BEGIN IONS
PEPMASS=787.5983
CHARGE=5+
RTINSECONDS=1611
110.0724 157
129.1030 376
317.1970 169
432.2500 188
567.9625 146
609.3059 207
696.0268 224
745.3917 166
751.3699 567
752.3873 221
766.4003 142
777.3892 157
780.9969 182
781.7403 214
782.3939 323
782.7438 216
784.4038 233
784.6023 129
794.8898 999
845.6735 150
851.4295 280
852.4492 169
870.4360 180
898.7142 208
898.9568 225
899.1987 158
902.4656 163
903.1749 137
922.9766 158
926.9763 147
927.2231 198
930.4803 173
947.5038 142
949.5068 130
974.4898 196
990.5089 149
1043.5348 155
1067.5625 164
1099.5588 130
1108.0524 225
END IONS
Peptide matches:
1) ETILVNHSAPFIDHPSTQSGTLSGNIFHRDMVDAAR, uncertain, 60%
Observed mass: 3932.955 Da
Fragment matches:
- 794.8898: y14++
- 751.3699: y13++
- 851.4295: y15++
- 1108.0524: b21-H2O++
- 782.7438: b22+++
- 609.3059: y10++
- 930.4803: b17++
- 317.1970: y3
- 110.0724: H immonium
- 990.5089: y27+++
- 567.9625: y15+++
- 947.5038: b9-H2O

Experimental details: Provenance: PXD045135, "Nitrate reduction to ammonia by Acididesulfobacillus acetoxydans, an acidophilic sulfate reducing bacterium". Derived from Acididesulfobacillus acetoxydans. The sample: strain: DSM 29876; material: cells; medium: anoxic basal medium with glycerol and yeast extract; time: mid-exponential phase; treatment: nitrate as electron acceptor (20 mM nitrate). Cleavage enzyme: trypsin. Tandem mass spectra were obtained on Orbitrap Exploris 480 by means of HCD fragmentation.